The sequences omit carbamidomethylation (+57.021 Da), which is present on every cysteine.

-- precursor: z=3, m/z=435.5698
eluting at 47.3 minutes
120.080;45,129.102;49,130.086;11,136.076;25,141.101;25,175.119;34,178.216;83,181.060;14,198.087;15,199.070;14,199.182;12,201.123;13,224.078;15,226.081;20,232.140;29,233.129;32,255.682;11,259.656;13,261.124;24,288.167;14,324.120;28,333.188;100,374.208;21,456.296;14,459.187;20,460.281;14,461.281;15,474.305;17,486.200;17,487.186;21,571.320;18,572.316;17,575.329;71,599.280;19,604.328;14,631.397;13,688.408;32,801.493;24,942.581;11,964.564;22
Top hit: QDPYLLK(gg)TGR
Certainty: 99%
Monoisotopic mass: 1303.6884 Da; Mass error: -0.7 ppm; Protein match: Transducin beta-like protein 2 (TBL2, Q9Y4P3); Position in protein: 316-325; Neutral mass: 1303.688 Da; Stretches of unproven order: Q1-P3
Identified fragments:
136.076: Y immonium
175.119: y1
226.081: b2-H2O
232.140: y2
233.129: int PY-CO
261.124: int PY
288.167: y4^2
324.120: b3-NH3
333.188: y3
374.208: int PYL
486.200: b4-H2O
487.186: b4-NH3
575.329: y4
599.280: b5-H2O
688.408: y5
801.493: y6
964.564: y7

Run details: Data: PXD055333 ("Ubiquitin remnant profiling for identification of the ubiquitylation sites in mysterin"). organism=Homo sapiens. Experimental condition: strain: HEK293T; material: cells; genotype: mysterin RING finger mutant (H4014N) overexpression; extract: K-ε-GG ubiquitin remnant peptide enrichment. Digested with trypsin. For these measurements the instrument was Orbitrap Fusion Lumos and fragmentation was done by HCD.